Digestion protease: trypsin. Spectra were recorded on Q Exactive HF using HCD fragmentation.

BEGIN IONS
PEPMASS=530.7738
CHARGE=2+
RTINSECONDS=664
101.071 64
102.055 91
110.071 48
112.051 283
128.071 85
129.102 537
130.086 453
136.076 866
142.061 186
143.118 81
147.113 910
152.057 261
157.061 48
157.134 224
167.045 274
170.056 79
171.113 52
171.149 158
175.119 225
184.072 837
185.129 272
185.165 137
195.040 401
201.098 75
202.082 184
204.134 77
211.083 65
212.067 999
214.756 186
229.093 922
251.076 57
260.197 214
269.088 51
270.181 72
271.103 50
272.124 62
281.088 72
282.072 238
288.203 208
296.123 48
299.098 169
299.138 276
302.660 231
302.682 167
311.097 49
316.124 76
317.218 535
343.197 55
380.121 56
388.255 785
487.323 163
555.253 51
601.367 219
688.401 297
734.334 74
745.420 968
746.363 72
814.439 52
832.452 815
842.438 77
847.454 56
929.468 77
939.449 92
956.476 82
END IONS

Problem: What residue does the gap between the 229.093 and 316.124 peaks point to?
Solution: Delta = 87.031; match: serine (S) (residue mass 87.032).

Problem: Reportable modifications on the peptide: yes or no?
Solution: No, there is none to report.

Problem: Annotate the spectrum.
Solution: [(147.113, "y1"), (260.197, "y2"), (317.218, "y3"), (388.255, "y4"), (487.323, "y5"), (601.367, "y6"), (688.401, "y7"), (745.420, "y8"), (832.452, "y9"), (229.093, "b2"), (316.124, "b3"), (129.102, "y1-H2O"), (130.086, "y1-NH3"), (814.439, "y9-H2O"), (929.468, "y10-NH3"), (211.083, "b2-H2O"), (212.067, "b2-NH3"), (299.098, "b3-NH3"), (201.098, "a2"), (143.118, "internal VA-CO"), (171.113, "internal VA"), (184.072, "internal NS-H2O"), (202.082, "internal NS")]

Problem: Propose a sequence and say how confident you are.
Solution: NNSGSNVAGIK
Assignment confidence: 99%

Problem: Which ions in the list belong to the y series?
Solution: y1, y2, y3, y4, y5, y6, y7, y8 and y9.

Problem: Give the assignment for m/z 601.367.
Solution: m/z 601.367 is y6: the last 6 residues (NVAGIK), charge 1+.

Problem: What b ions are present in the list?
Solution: b2 and b3.